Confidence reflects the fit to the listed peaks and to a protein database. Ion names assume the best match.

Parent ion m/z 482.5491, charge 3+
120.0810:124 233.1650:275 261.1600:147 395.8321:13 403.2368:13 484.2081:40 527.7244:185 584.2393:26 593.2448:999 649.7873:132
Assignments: {"y9^2": 593.24, "a2": 233.17, "y8^2": 527.72, "b2": 261.16, "y10^2": 649.79, "imm F": 120.08, "y7^2": 484.21, "y9-H2O^2": 584.24, "y9^3": 395.83}
Top candidate: FLMSC(+57.02)SEC(+57.02)QKR
Conf.: probable, 90%
Not ruled out: none in contention
Mods: carbamidomethylation on C5 and carbamidomethylation on C8; Formula: C58H96N18O19S3; Calculated monoisotopic mass: 1444.6261 Da; Bonds covered: 4 of 10; Neutral mass: 1444.625 Da; Order taken from the database: C5-R11

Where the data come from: Experimental condition: run type: standard. For these spectra the fragmentation method was HCD. These are synthetic peptides, not a digest.